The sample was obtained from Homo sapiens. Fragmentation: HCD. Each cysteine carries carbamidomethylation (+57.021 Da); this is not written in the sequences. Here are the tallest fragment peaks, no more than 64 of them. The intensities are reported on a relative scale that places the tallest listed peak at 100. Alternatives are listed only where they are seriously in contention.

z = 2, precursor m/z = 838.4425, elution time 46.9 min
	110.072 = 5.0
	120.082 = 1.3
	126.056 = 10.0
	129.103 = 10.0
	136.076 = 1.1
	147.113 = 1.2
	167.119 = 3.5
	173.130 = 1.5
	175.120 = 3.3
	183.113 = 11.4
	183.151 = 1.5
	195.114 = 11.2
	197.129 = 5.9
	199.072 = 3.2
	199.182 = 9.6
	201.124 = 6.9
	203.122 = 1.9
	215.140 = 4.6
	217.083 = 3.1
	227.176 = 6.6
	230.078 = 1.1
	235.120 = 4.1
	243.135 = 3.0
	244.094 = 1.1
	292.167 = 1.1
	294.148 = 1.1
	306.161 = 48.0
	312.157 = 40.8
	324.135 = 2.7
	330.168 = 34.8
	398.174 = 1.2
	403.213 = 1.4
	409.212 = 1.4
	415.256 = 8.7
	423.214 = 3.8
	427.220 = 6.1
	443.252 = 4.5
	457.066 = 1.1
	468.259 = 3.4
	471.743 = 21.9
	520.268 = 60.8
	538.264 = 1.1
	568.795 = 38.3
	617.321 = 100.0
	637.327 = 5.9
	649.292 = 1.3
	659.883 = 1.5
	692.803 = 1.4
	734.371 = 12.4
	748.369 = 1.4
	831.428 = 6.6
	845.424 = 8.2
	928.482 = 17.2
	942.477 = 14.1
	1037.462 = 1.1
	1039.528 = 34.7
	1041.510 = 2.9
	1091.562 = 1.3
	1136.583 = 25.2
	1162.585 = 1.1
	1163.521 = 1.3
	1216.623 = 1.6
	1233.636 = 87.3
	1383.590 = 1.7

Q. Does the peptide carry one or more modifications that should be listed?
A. Nope.

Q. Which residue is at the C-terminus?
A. Arginine, written R.

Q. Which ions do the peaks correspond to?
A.
m/z 175.120: y(1) +R
m/z 306.161: y(2) +M
m/z 748.369: y(6)
m/z 845.424: y(7) +P
m/z 423.214: y(7)^2
m/z 942.477: y(8) +P
m/z 471.743: y(8)^2
m/z 1039.528: y(9) +P
m/z 520.268: y(9)^2
m/z 1136.583: y(10) +P
m/z 568.795: y(10)^2
m/z 1233.636: y(11) +P
m/z 617.321: y(11)^2
m/z 201.124: b(2) +IS
m/z 330.168: b(3) +E
m/z 443.252: b(4) +I
m/z 183.113: b(2)-18
m/z 312.157: b(3)-18
m/z 173.130: a(2)
m/z 415.256: a(4)
m/z 167.119: int(PP-28)
m/z 195.114: int(PP)
m/z 197.129: int(PV)
m/z 199.072: int(SE-18)
m/z 215.140: int(EI-28)
m/z 217.083: int(SE)
m/z 243.135: int(EI)
m/z 292.167: int(PPP)
m/z 427.220: int(SEIP)

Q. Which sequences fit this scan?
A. ISEIPPPPPVEVDMR (confidence 0.99)

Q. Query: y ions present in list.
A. y1, y2, y6, y7, y8, y9, y10 and y11.

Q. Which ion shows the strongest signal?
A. At m/z 617.321 the ion is y(11)^2, which denotes the last 11 residues (PPPPPVEVDMR), charge 2+.

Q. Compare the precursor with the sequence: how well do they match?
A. Compared with the calculated m/z (838.4398), the error amounts to +3.2 ppm.